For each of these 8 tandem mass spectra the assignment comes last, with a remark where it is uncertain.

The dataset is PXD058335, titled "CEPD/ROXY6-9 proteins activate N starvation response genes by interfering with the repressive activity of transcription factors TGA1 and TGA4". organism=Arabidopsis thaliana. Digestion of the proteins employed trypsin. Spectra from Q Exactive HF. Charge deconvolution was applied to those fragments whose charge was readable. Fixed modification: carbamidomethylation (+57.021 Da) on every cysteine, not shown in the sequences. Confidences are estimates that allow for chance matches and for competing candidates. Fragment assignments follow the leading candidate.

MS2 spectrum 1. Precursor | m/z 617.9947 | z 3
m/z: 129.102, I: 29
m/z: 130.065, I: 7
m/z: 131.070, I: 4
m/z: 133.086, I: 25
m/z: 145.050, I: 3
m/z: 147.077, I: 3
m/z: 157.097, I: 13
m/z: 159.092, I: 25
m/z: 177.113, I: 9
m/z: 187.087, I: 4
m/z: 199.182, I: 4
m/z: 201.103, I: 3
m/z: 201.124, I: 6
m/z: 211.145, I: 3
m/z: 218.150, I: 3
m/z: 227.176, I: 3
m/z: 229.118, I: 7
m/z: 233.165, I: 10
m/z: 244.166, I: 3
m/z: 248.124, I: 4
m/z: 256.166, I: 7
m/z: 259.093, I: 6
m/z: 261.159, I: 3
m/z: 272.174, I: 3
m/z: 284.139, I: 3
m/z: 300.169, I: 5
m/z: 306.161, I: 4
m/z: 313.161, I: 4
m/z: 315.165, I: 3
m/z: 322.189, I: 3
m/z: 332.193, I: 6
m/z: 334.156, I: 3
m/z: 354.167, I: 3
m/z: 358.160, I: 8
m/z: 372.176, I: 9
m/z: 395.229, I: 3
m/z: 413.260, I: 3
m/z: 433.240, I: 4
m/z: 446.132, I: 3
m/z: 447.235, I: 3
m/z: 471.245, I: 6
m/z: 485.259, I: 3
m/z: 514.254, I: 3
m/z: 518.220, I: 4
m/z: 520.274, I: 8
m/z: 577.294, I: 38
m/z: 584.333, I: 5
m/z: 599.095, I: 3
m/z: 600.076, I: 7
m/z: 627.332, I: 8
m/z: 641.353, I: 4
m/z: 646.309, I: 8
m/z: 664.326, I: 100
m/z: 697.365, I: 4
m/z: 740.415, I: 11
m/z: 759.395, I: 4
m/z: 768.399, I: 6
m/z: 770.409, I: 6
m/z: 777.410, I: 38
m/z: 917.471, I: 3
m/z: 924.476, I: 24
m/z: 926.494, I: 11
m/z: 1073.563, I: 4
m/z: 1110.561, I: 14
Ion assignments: a2 (129.102) | b2 (157.097) | immonium W (159.092) | LL-CO internal (199.182) | y2-NH3 (201.124) | y2 (218.150) | LL internal (227.176) | VE internal (229.118) | FI-CO internal (233.165) | b3 (256.166) | EE internal (259.093) | FI internal (261.159) | LW-CO internal (272.174) | LW internal (300.169) | WF-CO internal (306.161) | y3-NH3 (315.165) | y3 (332.193) | WF internal (334.156) | EEL-H2O internal (354.167) | VEE internal (358.160) | EEL internal (372.176) | y4 (433.240) | LWF internal (447.235) | VEEL internal (471.245) | EELL internal (485.259) | b5 (514.254) | y5 (520.274) | y6 (577.294) | b6 (627.332) | y7-H2O (646.309) | y7 (664.326) | b7 (740.415) | y8-H2O (759.395) | y8 (777.410) | y9 (924.476) | b8 (926.494) | b9 (1073.563) | y10 (1110.561)
Ranked matches:
  GVVEELLWFISGSTNAK as its M+2 isotope - 99%
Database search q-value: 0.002

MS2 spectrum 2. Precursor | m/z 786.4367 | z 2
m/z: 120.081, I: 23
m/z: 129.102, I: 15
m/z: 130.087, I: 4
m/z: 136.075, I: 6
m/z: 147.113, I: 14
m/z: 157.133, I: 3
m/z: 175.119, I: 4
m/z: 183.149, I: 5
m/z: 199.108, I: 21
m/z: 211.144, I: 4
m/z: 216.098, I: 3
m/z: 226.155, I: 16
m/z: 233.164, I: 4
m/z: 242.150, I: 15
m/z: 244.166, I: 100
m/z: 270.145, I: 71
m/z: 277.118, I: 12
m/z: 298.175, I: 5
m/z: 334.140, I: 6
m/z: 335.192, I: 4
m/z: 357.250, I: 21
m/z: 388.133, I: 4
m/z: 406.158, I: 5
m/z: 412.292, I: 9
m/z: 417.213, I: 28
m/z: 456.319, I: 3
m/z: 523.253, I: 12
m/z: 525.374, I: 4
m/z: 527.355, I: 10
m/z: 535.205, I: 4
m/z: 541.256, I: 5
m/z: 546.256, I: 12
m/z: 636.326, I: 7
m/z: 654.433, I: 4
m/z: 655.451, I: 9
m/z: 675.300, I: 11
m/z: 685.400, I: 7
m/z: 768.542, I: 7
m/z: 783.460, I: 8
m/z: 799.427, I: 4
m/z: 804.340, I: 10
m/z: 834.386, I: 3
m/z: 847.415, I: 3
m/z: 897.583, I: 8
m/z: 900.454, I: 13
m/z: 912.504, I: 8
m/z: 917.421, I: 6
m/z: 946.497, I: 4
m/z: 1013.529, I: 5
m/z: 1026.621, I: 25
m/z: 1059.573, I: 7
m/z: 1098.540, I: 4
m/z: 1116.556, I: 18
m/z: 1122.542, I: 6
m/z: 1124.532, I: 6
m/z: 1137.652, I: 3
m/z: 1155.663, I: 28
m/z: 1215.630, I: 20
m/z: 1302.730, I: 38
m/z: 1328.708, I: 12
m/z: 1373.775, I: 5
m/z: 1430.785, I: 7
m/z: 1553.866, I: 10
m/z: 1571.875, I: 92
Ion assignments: immonium F (120.081) | y1-H2O (129.102) | y1-NH3 (130.087) | y1 (147.113) | LP-CO internal (183.149) | b2 (199.108) | LP internal (211.144) | y2-H2O (226.155) | a3 (242.150) | y2 (244.166) | b3 (270.145) | FE internal (277.118) | y3 (357.250) | EEE internal (388.133) | FEE internal (406.158) | LKAV internal (412.292) | b4 (417.213) | y4 (456.319) | y5 (527.355) | FEEE internal (535.205) | b5 (546.256) | y6 (655.451) | b6 (675.300) | y7 (768.542) | b7 (804.340) | y8 (897.583) | b8 (917.421) | y9 (1026.621) | b10-H2O (1098.540) | b10 (1116.556) | y10-H2O (1137.652) | y10 (1155.663) | b11 (1215.630) | y11 (1302.730) | b12 (1328.708) | y12 (1373.775) | y13 (1430.785) | parent (1571.875)
Ranked matches:
  (+27.99)-IGAFEEELKAVLPK - 90%
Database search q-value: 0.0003

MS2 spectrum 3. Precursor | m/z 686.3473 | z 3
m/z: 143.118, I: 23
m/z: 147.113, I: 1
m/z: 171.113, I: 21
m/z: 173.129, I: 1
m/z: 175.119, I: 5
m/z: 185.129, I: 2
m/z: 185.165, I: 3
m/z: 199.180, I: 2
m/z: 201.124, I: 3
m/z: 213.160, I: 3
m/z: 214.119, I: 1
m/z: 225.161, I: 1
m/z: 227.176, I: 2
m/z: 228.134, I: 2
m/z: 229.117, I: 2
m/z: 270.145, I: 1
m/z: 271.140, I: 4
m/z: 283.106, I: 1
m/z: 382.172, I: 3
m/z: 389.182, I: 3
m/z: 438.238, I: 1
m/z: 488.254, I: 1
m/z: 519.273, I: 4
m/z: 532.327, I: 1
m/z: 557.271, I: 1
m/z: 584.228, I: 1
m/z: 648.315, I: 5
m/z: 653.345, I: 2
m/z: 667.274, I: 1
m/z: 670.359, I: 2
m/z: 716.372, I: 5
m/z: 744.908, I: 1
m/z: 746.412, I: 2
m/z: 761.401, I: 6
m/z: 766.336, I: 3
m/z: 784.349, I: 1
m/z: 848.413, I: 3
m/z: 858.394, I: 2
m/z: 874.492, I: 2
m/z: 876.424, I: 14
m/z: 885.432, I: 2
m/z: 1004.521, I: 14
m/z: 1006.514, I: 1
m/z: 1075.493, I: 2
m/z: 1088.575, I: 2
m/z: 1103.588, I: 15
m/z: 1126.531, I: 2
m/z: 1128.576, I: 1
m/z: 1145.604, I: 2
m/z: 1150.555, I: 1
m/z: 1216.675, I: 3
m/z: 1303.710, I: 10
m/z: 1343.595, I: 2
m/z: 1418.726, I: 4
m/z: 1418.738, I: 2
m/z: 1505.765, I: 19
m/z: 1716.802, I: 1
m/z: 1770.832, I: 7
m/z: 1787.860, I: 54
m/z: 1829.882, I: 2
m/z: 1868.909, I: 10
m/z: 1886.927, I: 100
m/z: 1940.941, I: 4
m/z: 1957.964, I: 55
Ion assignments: a2 (143.118) | b2 (171.113) | SI-CO internal (173.129) | y1 (175.119) | IV-CO internal (185.165) | SI internal (201.124) | IV internal (213.160) | DI internal (229.117) | D(-18.01)GQ internal (283.106) | VD(-18.01)GQ internal (382.172) | y4 (519.273) | y5 (648.315) | y6 (761.401) | y7 (876.424) | y16-H2O++ (885.432) | y8 (1004.521) | y9 (1103.588) | y10 (1216.675) | y11 (1303.710) | y12 (1418.726) | y13 (1505.765) | y16-NH3 (1770.832) | y16 (1787.860) | y17-H2O (1868.909) | y17 (1886.927) | y18-NH3 (1940.941) | y18 (1957.964)
Ranked matches:
  VAVD(-18.01)GQSDSIVKDIENMVR - 85%
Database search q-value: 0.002

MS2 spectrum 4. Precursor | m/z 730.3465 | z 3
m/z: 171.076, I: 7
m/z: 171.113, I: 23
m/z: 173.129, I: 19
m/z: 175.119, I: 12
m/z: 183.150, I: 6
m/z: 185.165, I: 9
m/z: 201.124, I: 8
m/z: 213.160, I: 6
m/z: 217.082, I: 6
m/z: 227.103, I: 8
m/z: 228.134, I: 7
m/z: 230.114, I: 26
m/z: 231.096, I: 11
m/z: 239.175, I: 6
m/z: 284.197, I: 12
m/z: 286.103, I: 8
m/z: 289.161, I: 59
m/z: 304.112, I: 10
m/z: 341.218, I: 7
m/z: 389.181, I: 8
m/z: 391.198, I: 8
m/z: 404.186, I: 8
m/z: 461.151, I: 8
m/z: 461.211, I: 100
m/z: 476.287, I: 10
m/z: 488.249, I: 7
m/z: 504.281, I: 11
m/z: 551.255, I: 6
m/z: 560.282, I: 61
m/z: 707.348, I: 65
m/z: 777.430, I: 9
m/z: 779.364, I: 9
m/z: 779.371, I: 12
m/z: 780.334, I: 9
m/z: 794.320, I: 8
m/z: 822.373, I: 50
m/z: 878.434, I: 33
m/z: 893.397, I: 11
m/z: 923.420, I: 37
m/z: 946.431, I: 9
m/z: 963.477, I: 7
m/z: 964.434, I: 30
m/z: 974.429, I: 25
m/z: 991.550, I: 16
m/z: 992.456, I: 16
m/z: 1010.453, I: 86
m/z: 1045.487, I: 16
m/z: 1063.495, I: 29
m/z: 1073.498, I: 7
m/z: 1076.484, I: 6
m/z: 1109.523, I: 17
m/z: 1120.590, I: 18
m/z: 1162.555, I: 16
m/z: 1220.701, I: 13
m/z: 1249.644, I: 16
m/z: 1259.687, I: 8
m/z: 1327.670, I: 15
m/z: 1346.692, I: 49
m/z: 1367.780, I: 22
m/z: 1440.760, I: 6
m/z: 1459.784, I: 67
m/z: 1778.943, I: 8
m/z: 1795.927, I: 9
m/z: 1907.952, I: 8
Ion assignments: b2 (171.113) | y1 (175.119) | b3 (284.197) | b4 (341.218) | a5 (476.287) | b5 (504.281) | y8 (923.420) | y9 (1010.453) | y10 (1109.523)
Ranked matches:
  GILGYTEEDVVSNDFLGDSR as its M+3 isotope - 90%
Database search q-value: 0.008

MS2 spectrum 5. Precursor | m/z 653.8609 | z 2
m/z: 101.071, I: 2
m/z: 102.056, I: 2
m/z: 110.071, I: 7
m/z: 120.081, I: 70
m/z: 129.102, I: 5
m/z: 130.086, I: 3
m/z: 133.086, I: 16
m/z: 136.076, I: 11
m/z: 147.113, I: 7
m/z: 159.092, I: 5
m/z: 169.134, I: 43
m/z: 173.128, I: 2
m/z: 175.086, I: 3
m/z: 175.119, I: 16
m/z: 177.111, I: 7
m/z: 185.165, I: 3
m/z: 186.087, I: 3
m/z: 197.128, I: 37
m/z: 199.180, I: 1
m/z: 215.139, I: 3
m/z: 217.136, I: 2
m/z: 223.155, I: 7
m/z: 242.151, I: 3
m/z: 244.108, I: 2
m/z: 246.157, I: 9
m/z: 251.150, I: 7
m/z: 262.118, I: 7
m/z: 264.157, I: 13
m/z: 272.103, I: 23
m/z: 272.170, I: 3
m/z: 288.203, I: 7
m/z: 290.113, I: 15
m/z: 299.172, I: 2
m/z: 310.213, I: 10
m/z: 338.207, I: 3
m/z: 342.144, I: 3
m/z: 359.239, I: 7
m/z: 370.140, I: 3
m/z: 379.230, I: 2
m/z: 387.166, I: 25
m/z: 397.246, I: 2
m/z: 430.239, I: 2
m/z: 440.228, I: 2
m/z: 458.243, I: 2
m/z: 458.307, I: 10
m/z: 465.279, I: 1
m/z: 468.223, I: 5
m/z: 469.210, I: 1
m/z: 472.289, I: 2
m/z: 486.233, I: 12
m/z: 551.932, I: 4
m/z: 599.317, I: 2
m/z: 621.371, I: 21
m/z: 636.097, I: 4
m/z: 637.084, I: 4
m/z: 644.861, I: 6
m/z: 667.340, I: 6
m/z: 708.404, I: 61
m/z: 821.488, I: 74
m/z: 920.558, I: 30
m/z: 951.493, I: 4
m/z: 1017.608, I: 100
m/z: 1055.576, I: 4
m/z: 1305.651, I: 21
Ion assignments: immonium F (120.081) | immonium Y (136.076) | PV-CO internal (169.134) | y1 (175.119) | PV internal (197.128) | y2 (246.157) | a2 (262.118) | b2-H2O (272.103) | b2 (290.113) | PVL internal (310.213) | y3 (359.239) | b3-NH3 (370.140) | b3 (387.166) | PVLS internal (397.246) | a4 (458.243) | y4 (458.307) | b4-H2O (468.223) | b4-NH3 (469.210) | b4 (486.233) | b5 (599.317) | y5 (621.371) | parent-H2O++ (644.861) | y6 (708.404) | y7 (821.488) | y8 (920.558) | y9 (1017.608)
Ranked matches:
  (+27.99)-NFPVLSYVLAR - 65%

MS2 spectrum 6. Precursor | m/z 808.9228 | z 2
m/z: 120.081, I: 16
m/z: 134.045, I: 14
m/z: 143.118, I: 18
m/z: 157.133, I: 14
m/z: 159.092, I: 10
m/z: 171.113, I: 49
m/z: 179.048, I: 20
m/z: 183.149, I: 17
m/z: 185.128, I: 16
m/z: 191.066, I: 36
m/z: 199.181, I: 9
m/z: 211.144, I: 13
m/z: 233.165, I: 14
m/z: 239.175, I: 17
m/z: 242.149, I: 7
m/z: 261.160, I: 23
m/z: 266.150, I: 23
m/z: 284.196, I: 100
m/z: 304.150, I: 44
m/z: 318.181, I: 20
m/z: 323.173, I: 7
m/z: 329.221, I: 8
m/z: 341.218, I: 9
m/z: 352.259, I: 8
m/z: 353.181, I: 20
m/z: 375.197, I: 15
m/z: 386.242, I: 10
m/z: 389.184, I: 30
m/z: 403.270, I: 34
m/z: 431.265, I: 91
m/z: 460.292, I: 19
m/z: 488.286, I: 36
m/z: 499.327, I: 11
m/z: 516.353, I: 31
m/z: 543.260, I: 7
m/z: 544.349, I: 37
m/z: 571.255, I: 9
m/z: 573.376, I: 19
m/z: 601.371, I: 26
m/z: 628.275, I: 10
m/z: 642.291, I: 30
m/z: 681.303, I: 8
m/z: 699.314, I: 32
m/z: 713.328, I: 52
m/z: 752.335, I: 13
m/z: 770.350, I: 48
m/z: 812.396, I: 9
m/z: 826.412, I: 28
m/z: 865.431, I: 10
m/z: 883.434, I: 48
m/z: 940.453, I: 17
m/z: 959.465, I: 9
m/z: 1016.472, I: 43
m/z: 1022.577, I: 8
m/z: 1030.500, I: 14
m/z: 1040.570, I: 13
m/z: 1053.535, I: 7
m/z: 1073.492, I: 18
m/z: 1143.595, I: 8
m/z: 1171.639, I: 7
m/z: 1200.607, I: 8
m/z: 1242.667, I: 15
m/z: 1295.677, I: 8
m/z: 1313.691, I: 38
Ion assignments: immonium F (120.081) | y1 (134.045) | a2 (143.118) | AL-CO internal (157.133) | b2 (171.113) | AL internal (185.128) | y2 (191.066) | IF-CO internal (233.165) | ALG internal (242.149) | IF internal (261.160) | PPA internal (266.150) | b3 (284.196) | y3 (304.150) | FLG internal (318.181) | GPPA internal (323.173) | PPAS internal (353.181) | a4 (403.270) | b4 (431.265) | a5 (516.353) | b5 (544.349) | PPASSM internal (571.255) | a6 (573.376) | b6 (601.371) | y11 (1016.472) | b11 (1040.570) | y12 (1073.492) | b14-H2O (1295.677) | b14 (1313.691)
Ranked matches:
  GIIFLGPPASSMAALGD - 99%
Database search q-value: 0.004
Cleavage: one end was not made by the enzyme

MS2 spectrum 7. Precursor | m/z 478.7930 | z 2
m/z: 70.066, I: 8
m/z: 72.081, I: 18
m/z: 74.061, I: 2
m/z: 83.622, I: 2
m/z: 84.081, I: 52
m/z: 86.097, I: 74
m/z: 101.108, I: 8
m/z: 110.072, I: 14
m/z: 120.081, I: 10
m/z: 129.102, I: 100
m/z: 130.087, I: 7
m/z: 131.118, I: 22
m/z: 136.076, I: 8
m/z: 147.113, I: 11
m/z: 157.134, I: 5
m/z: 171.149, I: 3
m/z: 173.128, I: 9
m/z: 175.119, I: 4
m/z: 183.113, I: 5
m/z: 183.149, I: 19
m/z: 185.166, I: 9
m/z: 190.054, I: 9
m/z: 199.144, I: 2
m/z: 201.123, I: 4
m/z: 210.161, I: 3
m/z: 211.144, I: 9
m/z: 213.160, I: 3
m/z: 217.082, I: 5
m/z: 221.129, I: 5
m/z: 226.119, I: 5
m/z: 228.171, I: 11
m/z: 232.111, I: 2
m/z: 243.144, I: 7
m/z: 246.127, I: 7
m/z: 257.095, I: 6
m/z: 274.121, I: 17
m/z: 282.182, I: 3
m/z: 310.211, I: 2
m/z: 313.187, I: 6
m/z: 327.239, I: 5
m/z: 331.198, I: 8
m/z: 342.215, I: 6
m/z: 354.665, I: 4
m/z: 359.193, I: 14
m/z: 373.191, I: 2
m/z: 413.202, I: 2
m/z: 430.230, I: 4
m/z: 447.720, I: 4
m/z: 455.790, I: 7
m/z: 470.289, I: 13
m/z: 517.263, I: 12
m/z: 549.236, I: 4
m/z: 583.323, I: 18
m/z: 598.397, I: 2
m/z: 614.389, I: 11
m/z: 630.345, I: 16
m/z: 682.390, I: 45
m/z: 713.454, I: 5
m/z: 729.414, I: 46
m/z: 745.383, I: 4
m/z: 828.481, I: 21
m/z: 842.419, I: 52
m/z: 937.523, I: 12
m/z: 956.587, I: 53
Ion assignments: immonium P (70.066) | immonium V (72.081) | immonium K-NH3 (84.081) | immonium L/I (86.097) | a1 (101.108) | y1-H2O (129.102) | y1-NH3 (130.087) | y1 (147.113) | b2-H2O (210.161) | b2-NH3 (211.144) | b2 (228.171) | b3-NH3 (310.211) | b3 (327.239) | y3 (359.193) | y4-NH3 (413.202) | y4 (430.230) | y5 (517.263) | b6 (598.397) | y6 (630.345) | y7 (729.414) | y8 (828.481)
Ranked matches:
  KVVISAPS(+27.99)K - 85%
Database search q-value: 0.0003

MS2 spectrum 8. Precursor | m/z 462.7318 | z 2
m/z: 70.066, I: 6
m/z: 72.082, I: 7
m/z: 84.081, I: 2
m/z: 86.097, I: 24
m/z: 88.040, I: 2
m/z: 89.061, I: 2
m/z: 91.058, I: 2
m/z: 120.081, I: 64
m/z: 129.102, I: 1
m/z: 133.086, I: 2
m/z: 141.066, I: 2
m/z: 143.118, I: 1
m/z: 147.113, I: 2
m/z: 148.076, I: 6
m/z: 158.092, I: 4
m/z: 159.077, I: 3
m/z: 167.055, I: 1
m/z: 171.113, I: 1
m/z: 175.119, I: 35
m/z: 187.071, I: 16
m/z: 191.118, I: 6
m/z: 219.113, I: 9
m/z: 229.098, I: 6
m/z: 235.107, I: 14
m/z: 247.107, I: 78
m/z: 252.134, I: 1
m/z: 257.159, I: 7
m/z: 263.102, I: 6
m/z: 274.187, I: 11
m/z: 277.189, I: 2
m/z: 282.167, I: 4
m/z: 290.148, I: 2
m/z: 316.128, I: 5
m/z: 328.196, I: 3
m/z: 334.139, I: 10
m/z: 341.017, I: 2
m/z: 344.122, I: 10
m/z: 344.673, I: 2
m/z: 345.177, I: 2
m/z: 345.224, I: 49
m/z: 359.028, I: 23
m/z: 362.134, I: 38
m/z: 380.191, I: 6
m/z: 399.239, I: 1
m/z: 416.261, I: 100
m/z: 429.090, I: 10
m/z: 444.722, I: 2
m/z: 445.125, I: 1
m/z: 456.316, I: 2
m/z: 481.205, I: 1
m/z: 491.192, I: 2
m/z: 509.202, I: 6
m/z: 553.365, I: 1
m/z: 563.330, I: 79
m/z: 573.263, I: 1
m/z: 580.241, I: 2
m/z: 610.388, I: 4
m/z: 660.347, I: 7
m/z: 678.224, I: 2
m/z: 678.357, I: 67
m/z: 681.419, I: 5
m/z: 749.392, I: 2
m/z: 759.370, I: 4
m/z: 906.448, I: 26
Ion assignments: immonium V (72.082) | immonium D (88.040) | immonium F (120.081) | AV-CO internal (143.118) | a1 (148.076) | y1-NH3 (158.092) | AD-CO internal (159.077) | AV internal (171.113) | y1 (175.119) | AD internal (187.071) | a2 (219.113) | b2-H2O (229.098) | DF-CO internal (235.107) | b2 (247.107) | y2-NH3 (257.159) | DF internal (263.102) | y2 (274.187) | y5++ (282.167) | FAA internal (290.148) | y3-NH3 (328.196) | a3 (334.139) | b3-H2O (344.122) | y3 (345.224) | b3 (362.134) | y4-NH3 (399.239) | y4 (416.261) | a4 (481.205) | b4-H2O (491.192) | b4 (509.202) | y5 (563.330) | b5 (580.241) | y6-H2O (660.347) | y6 (678.357) | y7 (749.392)
Ranked matches:
  (+27.99)-FADFAAVR - 85%
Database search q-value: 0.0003
Species: Arabidopsis thaliana